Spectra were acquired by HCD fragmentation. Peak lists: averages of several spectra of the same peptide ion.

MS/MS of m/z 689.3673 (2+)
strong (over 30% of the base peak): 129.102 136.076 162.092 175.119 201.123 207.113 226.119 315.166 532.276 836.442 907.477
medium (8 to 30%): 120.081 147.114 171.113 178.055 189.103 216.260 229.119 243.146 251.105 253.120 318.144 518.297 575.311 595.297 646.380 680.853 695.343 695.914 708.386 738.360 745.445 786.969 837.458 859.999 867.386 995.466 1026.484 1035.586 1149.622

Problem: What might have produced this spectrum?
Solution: DINKAQIYAWR
Confidence: firm

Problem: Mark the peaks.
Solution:
136.076: Y immonium
175.119: y1
201.123: a2
229.119: b2
243.146: internal NK
315.166: a3
518.297: y8 2+
575.311: y9 2+
595.297: y4
680.853: p-NH3 2+
708.386: y5
836.442: y6
837.458: y6 M+1
907.477: y7
1035.586: y8
1149.622: y9

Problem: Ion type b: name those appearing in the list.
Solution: b2.